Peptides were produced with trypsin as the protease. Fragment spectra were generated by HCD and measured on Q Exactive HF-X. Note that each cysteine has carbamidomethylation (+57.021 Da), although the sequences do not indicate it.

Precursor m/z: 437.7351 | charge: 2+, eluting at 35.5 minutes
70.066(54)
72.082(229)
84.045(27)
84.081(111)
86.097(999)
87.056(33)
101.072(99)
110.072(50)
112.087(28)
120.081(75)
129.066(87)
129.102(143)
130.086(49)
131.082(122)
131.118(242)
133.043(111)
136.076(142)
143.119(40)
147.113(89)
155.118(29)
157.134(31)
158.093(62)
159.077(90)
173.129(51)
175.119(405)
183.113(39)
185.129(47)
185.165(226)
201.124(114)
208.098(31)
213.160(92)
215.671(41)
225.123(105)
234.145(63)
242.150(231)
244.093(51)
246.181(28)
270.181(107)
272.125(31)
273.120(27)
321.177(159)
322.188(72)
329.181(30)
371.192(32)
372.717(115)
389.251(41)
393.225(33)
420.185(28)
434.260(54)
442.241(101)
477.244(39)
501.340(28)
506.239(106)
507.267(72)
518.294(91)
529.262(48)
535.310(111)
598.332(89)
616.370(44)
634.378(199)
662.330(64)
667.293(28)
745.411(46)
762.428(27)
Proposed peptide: QDITELR (possible); ELGADLTR (unlikely)
The evidence is split between these peptides.
Peak assignments (best match): 86.097 immonium L/I | 175.119 y1 | 101.072 a1 | 518.294 y4 | 158.093 y1-NH3 | 244.093 b2 | 329.181 a3 | 112.087 immonium R-NH3 | 84.045 immonium E-H2O
Likely co-fragmented peptide: LQVTISSK [z=2] - 147.113 y1 | 234.145 y2 | 242.150 b2 | 321.177 y3 | 434.260 y4 | 535.310 y5 | 634.378 y6